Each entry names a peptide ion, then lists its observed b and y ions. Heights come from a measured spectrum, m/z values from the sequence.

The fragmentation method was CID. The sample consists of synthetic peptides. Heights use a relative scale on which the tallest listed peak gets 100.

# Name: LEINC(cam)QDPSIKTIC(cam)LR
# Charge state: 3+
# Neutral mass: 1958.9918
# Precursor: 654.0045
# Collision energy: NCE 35
	(243.134 | 14) b2
	(356.218 | 2) b3
	(395.734 | 2) y6 2+
	(448.234 | 3) y3
	(470.261 | 2) b4
	(495.792 | 2) y8 2+
	(544.318 | 71) y9 2+
	(561.318 | 1) y4
	(601.832 | 7) y10 2+
	(630.292 | 2) b5
	(662.365 | 4) y5
	(665.861 | 10) y11 2+
	(745.876 | 22) y12 2+
	(758.350 | 2) b6
	(790.460 | 1) y6
	(802.898 | 68) y13 2+
	(859.440 | 100) y14 2+
	(873.377 | 34) b7
	(923.961 | 8) y15 2+
	(1087.629 | 3) y9
END

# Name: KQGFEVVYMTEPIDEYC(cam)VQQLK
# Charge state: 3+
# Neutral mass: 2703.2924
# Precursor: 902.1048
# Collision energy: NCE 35
	(260.197 | 1) y2
	(388.255 | 8) y3
	(461.251 | 1) b4
	(469.742 | 2) y7 2+
	(516.314 | 15) y4
	(590.293 | 3) b5
	(591.777 | 2) y9 2+
	(592.294 | 3) b10 2+
	(615.382 | 10) y5
	(648.319 | 9) y10 2+
	(656.816 | 10) b11 2+
	(689.362 | 10) b6
	(696.845 | 100) y11 2+
	(705.342 | 4) b12 2+
	(761.366 | 11) y12 2+
	(775.413 | 26) y6
	(788.430 | 21) b7
	(811.890 | 8) y13 2+
	(819.398 | 9) b14 2+
	(877.410 | 11) y14 2+
	(883.919 | 18) b15 2+
	(938.476 | 25) y7
	(951.493 | 17) b8
	(958.942 | 16) y15 2+
	(965.451 | 10) b16 2+
	(1008.476 | 5) y16 2+
	(1045.466 | 8) b17 2+
	(1067.519 | 11) y8
	(1082.534 | 12) b9
	(1095.000 | 18) b18 2+
	(1159.029 | 29) b19 2+
	(1182.546 | 27) y9
	(1183.582 | 22) b10
	(1223.059 | 22) b20 2+
	(1224.577 | 15) y20 2+
	(1279.601 | 31) b21 2+
	(1288.606 | 1) y21 2+
	(1295.630 | 5) y10
	(1312.624 | 42) b11
	(1392.683 | 47) y11
	(1521.725 | 3) y12
	(1522.761 | 4) b13
	(1622.773 | 1) y13
END

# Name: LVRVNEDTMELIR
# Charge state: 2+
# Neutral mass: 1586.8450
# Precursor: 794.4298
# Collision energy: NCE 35
	(288.203 | 1) y2
	(369.261 | 5) b3
	(401.287 | 11) y3
	(413.725 | 1) b7 2+
	(439.226 | 2) y7 2+
	(464.248 | 2) b8 2+
	(468.329 | 2) b4
	(529.769 | 1) b9 2+
	(530.330 | 3) y4
	(560.769 | 2) y9 2+
	(582.372 | 5) b5
	(594.290 | 5) b10 2+
	(610.303 | 1) y10 2+
	(650.832 | 3) b11 2+
	(661.370 | 7) y5
	(688.354 | 7) y11 2+
	(707.374 | 4) b12 2+
	(711.415 | 13) b6
	(737.888 | 11) y12 2+
	(762.418 | 100) y6
	(826.442 | 76) b7
	(877.445 | 16) y7
	(927.489 | 4) b8
	(1006.487 | 7) y8
	(1058.530 | 6) b9
	(1120.530 | 16) y9
	(1187.573 | 27) b10
	(1219.599 | 19) y10
	(1300.657 | 14) b11
	(1413.741 | 17) b12
END

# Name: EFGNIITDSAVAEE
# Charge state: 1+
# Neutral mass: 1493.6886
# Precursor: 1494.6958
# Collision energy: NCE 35
	(561.267 | 3) b5
	(605.278 | 2) y6
	(674.351 | 8) b6
	(775.398 | 3) b7
	(821.352 | 14) y8
	(890.425 | 12) b8
	(934.436 | 8) y9
	(977.457 | 7) b9
	(1047.520 | 2) y10
	(1048.495 | 28) b10
	(1147.563 | 100) b11
	(1218.600 | 55) b12
	(1347.643 | 84) b13
	(1365.653 | 1) y13
END